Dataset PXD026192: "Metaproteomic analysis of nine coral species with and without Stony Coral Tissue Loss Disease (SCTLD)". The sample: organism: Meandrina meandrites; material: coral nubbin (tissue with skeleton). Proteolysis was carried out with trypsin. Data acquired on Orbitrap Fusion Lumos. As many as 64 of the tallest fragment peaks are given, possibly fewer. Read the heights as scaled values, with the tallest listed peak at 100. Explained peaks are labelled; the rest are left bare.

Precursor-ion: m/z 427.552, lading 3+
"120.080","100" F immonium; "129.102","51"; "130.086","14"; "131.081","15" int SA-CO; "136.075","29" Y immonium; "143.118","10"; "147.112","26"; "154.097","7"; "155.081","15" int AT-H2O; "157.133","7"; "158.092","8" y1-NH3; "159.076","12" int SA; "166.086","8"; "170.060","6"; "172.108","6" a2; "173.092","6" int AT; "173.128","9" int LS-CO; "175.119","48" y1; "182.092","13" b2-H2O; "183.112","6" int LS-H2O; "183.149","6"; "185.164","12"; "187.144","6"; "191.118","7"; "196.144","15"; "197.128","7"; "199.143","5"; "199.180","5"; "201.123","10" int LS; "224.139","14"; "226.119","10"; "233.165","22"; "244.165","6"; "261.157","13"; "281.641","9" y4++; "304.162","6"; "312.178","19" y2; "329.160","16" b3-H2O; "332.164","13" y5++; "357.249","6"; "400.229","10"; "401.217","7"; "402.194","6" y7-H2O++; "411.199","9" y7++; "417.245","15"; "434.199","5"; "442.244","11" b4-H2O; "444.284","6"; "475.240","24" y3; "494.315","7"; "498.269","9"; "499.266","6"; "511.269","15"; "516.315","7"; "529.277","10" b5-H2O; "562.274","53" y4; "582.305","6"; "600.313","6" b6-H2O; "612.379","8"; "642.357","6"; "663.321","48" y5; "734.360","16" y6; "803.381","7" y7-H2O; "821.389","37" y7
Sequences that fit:
1. QAFLSATSYHR (prob. 99%)
Monoisotopic mass: 1279.6309 Da | Matched intensity: 60% | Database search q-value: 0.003 | Neutral mass: 1279.634 Da | Termini: one end was not made by the enzyme | Order not fixed by the main ion series: Q1-L4